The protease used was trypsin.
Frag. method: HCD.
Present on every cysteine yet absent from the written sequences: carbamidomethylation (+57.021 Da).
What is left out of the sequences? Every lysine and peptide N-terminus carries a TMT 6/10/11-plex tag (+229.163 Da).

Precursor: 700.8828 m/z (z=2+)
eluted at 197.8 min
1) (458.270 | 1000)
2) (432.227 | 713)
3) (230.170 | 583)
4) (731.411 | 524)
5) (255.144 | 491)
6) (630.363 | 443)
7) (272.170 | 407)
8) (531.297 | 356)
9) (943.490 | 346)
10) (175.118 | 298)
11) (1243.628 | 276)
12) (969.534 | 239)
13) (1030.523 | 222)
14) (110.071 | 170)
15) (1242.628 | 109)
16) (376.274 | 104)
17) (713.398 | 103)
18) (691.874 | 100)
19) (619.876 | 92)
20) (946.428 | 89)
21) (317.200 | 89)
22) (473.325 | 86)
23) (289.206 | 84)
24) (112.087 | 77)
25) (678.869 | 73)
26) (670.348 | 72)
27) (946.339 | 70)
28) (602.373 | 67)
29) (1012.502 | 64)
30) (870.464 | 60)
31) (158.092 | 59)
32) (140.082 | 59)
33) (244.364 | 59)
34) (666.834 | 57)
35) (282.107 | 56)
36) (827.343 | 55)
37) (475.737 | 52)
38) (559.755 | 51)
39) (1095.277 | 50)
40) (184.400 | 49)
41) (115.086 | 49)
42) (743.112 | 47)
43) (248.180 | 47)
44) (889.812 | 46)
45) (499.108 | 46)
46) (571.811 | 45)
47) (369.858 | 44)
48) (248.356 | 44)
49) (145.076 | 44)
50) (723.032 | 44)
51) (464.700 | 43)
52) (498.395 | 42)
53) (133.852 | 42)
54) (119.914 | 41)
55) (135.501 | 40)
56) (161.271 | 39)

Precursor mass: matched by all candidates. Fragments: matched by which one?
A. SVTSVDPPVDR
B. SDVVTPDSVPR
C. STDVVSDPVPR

(B)
Count of matched b and y ions: 2 for A, 13 for B and 6 for C.

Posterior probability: 99%
Labelled peaks: 112.087 immonium R-NH3; 158.092 y1-NH3; 175.118 y1; 230.170 whole tag; 255.144 y2-NH3; 272.170 y2; 289.206 a1; 317.200 b1; 432.227 b2; 458.270 y4; 531.297 b3; 630.363 b4; 670.348 y6; 691.874 prec-H2O 2+; 713.398 b5-H2O; 731.411 b5; 870.464 y8; 943.490 b7; 969.534 y9; 1012.502 b8-H2O; 1030.523 b8